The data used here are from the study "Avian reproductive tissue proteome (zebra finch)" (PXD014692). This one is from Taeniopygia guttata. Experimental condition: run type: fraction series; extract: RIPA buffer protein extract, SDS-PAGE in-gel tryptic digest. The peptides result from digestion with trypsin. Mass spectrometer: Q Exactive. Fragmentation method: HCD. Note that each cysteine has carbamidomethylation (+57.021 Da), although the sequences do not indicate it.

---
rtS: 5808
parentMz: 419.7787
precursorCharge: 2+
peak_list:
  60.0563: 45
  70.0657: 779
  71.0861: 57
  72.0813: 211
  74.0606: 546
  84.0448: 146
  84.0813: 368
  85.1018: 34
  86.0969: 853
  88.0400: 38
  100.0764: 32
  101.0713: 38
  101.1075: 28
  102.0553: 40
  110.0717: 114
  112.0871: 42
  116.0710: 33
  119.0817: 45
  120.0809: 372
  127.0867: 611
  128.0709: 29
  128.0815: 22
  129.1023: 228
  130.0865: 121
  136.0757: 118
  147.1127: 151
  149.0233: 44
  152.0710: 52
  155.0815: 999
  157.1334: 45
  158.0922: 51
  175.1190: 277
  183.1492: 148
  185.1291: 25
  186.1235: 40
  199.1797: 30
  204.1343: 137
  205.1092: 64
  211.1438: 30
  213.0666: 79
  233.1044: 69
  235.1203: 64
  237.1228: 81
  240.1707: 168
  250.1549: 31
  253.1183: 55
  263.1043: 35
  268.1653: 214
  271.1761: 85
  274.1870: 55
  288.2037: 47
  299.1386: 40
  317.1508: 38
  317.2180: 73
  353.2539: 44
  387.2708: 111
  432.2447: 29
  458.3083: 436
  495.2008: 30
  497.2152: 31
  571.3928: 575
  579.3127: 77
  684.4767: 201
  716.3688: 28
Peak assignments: y1+ +R (175.12), y2+ +L (288.20), y3+ +V (387.27), y4+ +A (458.31), y5+ +L (571.39), y6+ +I (684.48), b2+ +GP (155.08), b3+ +I (268.17), y1-NH3+ (158.09), y2-NH3+ (271.18), b3-H2O+ (250.15), a2+ (127.09), a3+ (240.17), LA-CO internal (157.13), PI-CO internal (183.15), LA internal (185.13), PI internal (211.14), imm(P) (70.07), imm(V) (72.08), imm(L/I) (86.10), imm(R-NH3) (112.09)
Peptide: GPILAVLR, probability 99%
PTMs: none | Elemental formula: C39H71N11O9 | Theoretical neutral mass: 837.5436 Da | Error: -0.9 ppm | Explained intensity: 61% | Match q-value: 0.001 | Protein: Methyltransferase-like 26 (METTL26, H0YYX2) | Residues: 12-19